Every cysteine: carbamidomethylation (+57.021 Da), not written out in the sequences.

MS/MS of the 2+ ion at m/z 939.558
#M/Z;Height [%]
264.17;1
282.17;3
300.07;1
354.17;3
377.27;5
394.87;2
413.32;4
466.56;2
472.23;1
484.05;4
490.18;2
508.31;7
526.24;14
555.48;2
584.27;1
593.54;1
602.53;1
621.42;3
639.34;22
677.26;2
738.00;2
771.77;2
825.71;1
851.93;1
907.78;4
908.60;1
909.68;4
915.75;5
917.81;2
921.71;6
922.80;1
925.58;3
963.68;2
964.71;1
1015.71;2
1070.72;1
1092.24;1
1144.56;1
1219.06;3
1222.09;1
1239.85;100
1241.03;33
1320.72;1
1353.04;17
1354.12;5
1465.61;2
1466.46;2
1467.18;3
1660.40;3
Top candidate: (ac)-EQLIIPQVPLFNILAK [about even, 40%] or none of these [about even, 60%]
Peak assignments: y11 (1239.85) | y11 13C (1241.03) | b5 (639.34) | y12 (1353.04) | b4 (526.24) | b4-H2O (508.31) | y12 13C (1354.12) | y8 (915.75) | b3 (413.32) | b2-H2O (282.17) | b5-H2O (621.42) | b8 (963.68) | b8 13C (964.71)

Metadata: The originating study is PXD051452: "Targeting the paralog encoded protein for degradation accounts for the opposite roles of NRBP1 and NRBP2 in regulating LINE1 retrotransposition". Sample source (organism): Homo sapiens. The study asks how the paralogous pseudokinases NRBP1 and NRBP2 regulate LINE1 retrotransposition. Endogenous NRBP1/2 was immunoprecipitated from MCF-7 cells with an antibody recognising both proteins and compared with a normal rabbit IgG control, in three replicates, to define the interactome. Experimental condition: strain: MCF-7; material: cells; extract: immunoprecipitate, in-gel trypsin digest. Protease: trypsin. Fragment masses are of low resolution, good to about 0.5 m/z.